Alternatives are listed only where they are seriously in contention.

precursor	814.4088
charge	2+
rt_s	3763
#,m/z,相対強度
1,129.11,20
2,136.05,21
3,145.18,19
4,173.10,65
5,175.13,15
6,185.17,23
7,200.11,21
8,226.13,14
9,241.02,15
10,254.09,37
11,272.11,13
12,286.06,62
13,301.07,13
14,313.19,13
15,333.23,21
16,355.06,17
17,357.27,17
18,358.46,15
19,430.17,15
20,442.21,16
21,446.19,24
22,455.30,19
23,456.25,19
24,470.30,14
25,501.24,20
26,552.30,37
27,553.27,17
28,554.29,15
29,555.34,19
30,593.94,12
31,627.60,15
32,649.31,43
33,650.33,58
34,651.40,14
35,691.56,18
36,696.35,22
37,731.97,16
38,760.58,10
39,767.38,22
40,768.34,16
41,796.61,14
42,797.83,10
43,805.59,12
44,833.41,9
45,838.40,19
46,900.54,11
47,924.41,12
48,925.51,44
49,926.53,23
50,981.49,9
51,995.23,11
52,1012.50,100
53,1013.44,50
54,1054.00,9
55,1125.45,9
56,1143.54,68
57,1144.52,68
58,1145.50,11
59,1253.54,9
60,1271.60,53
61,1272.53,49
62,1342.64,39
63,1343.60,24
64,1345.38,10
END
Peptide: TALAQMSSAASYLASR
Conf.: secure, 99%
Mods: none
Calculated monoisotopic mass: 1626.8036 Da
Precursor mass error: -0.3 ppm
Fragment ions: 1012.50 y10, 1143.54 y11, 173.10 b2, 286.06 b3, 1271.60 y12, 1013.44 y10 isotope, 1272.53 y12 isotope, 925.51 y9, 1342.64 y13, 1343.60 y13 isotope, 446.19 y4, 926.53 y9 isotope, 696.35 y6, 767.38 y7, 333.23 y3, 136.05 imm. Y, 838.40 y8, 145.18 a2, 357.27 b4, 175.13 y1, 805.59 precursor-H2O²⁺, 833.41 a9, 1253.54 y12-H2O

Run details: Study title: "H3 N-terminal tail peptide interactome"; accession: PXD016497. Sample origin: Xenopus laevis. Sample details: material: egg extract; extract: biotinylated H3.3 N-terminal tail peptide pull-down, streptavidin beads. Cleavage enzyme: trypsin. Peptides were fragmented with HCD and the spectra were recorded on Orbitrap Fusion. Expect fragment mass errors of up to 0.5 m/z.